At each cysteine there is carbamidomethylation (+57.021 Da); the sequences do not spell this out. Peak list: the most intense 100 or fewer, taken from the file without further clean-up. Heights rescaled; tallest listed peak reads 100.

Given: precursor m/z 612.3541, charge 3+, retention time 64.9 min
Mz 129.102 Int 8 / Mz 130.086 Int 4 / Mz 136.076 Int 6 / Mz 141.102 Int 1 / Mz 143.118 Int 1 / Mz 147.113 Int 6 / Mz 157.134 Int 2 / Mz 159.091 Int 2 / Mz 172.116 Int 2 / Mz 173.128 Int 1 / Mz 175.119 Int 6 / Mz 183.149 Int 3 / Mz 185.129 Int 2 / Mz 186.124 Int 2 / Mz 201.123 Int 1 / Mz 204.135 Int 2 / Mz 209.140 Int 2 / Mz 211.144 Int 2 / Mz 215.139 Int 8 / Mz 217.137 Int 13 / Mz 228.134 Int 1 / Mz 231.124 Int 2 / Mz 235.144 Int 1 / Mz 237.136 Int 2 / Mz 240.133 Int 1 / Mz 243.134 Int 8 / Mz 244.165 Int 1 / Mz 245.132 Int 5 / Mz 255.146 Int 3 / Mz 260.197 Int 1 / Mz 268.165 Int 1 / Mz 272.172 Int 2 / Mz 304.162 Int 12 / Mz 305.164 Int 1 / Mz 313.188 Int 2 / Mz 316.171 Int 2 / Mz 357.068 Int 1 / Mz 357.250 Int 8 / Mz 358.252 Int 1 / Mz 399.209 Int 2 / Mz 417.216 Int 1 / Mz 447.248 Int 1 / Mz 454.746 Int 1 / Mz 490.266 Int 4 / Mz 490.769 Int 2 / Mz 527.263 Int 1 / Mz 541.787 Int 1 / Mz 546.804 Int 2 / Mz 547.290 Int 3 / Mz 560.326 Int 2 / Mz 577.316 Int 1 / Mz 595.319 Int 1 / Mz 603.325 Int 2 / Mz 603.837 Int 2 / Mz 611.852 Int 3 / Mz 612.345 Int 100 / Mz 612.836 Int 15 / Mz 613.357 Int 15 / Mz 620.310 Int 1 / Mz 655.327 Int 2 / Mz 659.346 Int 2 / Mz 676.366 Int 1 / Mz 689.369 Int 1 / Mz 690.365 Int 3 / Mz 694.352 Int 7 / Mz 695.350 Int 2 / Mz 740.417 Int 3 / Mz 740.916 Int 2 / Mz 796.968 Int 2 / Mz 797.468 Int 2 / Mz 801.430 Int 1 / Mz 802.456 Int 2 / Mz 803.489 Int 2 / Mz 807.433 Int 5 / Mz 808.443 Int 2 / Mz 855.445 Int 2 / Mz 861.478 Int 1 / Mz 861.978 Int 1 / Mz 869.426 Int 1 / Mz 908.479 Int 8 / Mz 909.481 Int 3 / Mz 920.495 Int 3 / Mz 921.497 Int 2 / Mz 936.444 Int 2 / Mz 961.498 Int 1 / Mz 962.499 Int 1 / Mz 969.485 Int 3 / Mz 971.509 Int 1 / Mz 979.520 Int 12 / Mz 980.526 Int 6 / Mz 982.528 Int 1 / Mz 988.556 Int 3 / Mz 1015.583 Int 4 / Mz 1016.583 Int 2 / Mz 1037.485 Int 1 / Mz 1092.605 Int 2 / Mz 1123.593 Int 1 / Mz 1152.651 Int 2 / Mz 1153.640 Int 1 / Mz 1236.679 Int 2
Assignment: IEIAQKHPDIYAVPIK, 0.99
Modified residues: none; Molecular formula: C86H139N21O23; Theoretical neutral mass: 1834.0353 Da; Precursor mass error: +2.8 ppm; Matched intensity: 20%; Cleavages seen: 10 of 15; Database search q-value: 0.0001; Organism: Homo sapiens; Precursor neutral mass: 1834.040 Da
Fragment assignments:
129.102: y1-H2O
130.086: y1-NH3
136.076: immonium Y
147.113: y1
215.139: a2
243.134: b2
260.197: y2
268.165: AVP internal
313.188: IAQ internal
357.250: y3
358.252: y3 isotope
690.365: b12++
740.417: y13++
740.916: y13++ isotope
796.968: y14++
797.468: y14++ isotope
802.456: b7-H2O
803.489: y7
861.478: y15++
861.978: y15++ isotope
1015.583: y9
1016.583: y9 isotope
1152.651: y10

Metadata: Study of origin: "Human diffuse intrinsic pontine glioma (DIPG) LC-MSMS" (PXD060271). The analysed material came from Homo sapiens. The sample: material: cells; extract: anti-Flag immunoprecipitation. The proteins were cleaved with trypsin. Fragmentation by HCD; spectra measured on Q Exactive HF.